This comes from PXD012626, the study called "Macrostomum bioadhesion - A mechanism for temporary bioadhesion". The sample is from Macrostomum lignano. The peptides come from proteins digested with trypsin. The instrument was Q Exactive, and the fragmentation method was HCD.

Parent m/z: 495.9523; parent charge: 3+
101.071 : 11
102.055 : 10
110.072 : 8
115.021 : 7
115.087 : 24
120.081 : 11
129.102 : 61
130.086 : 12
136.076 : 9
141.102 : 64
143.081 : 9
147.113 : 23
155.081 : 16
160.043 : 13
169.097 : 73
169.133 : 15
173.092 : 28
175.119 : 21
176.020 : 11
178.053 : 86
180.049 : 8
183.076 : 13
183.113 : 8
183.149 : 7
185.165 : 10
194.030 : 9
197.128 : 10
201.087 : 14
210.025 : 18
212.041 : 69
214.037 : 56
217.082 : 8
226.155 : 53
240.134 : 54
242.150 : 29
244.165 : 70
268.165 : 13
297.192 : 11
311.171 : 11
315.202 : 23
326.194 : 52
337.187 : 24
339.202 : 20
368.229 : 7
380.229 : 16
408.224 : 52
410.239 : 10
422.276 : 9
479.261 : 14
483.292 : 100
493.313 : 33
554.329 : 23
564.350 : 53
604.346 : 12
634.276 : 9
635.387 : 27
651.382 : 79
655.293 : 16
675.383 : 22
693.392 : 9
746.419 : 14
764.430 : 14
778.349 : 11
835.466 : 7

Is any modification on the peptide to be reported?
No modification to report.

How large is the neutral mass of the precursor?
Computed: 1484.835 Da. Method: (m/z − 1.00728) × 3.

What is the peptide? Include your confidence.
EAPKPVAAAPAPAAPK
Est. probability: 99%
Runners-up: n/a

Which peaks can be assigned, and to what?
147.113 -> y1 | 244.165 -> y2 | 315.202 -> y3 | 483.292 -> y5 | 242.150 -> y5++ | 554.329 -> y6 | 651.382 -> y7 | 326.194 -> y7++ | 201.087 -> b2 | 693.392 -> b7 | 764.430 -> b8 | 835.466 -> b9 | 129.102 -> y1-H2O | 130.086 -> y1-NH3 | 226.155 -> y2-H2O | 297.192 -> y3-H2O | 368.229 -> y4-H2O | 183.076 -> b2-H2O | 408.224 -> b4-H2O | 604.346 -> b6-H2O | 675.383 -> b7-H2O | 746.419 -> b8-H2O | 102.055 -> a1 | 173.092 -> a2 | 240.134 -> AAP internal | 268.165 -> PVA internal | 311.171 -> AAAP internal | 337.187 -> APAP internal | 339.202 -> PVAA internal | 410.239 -> PVAAA internal | 422.276 -> PKPV internal | 493.313 -> PKPVA internal | 564.350 -> PKPVAA internal

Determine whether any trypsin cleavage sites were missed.
Zero missed sites.

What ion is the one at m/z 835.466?
The signal at m/z 835.466 corresponds to b9, namely the first 9 residues (EAPKPVAAA), charge 1+.

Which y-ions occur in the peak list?
y1, y2, y3, y5, y6 and y7.

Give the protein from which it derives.
H15 domain-containing protein (BOX15_Mlig032874g2, A0A267F665), residues 161 to 176.